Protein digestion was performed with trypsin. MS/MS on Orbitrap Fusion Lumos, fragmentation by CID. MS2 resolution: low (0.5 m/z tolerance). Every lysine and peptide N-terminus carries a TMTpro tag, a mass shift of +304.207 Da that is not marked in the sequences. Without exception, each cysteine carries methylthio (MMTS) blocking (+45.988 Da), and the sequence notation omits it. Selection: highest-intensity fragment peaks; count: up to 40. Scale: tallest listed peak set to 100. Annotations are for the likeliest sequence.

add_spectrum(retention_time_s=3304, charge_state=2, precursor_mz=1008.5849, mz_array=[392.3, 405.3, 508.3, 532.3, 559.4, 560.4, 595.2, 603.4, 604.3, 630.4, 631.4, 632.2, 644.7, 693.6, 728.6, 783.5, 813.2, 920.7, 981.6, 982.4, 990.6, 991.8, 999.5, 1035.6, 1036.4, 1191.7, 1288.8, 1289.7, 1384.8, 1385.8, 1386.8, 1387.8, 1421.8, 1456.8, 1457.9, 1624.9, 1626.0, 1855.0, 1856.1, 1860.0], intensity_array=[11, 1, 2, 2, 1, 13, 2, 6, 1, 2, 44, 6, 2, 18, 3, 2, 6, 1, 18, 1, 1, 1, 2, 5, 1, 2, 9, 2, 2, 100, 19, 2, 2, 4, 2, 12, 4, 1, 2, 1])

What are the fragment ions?
508.3,y2 +GK
783.5,y5 +TSS
981.6,y7 +PT
1288.8,y10 +PPL
1385.8,y11 +P
693.6,y11²⁺
1456.8,y12 +A
1624.9,y14 +PA
813.2,y14²⁺
392.3,b1 +S
560.4,b3 +PA
631.4,b4 +A
728.6,b5 +P
1035.6,b8 +PPL
1421.8,b12
603.4,a4
632.2,b4 isotope
1289.7,y10 isotope
1386.8,y11 isotope
1457.9,y12 isotope
1626.0,y14 isotope

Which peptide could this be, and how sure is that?
SPAAPPPLPTTSSGK - 0.99

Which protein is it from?
ALK tyrosine kinase receptor (ALK, Q9UM73), residues 1437 to 1451.